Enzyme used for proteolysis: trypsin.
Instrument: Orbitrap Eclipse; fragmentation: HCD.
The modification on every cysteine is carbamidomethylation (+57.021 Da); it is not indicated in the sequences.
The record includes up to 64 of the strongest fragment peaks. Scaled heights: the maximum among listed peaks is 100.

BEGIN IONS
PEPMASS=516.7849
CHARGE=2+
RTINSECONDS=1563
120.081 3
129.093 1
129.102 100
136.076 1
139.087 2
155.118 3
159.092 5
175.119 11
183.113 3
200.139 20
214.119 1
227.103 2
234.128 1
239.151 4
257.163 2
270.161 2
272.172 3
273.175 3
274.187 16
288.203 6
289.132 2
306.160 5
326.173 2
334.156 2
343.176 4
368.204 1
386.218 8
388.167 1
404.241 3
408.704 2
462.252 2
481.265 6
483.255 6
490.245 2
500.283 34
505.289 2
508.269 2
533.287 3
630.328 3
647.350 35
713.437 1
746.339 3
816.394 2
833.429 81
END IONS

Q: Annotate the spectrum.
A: 833.429 y6; 647.350 y5; 500.283 y4; 200.139 b2; 274.187 y2; 175.119 y1; 386.218 b3; 481.265 y7(2+); 483.255 y4-17; 306.160 int WF-28; 159.092 imm W; 183.113 b2-17; 120.081 imm F; 533.287 b4; 227.103 int PE; 505.289 a4; 408.704 y6-17(2+); 334.156 int WF; 462.252 int KWF; 508.269 precursor-17(2+); 326.173 int PEV; 257.163 y2-17; 368.204 b3-18

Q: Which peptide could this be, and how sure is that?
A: AKWFPEVR
How sure: very strong

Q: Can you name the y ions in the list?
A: y1, y2, y4, y5, y6 and y7.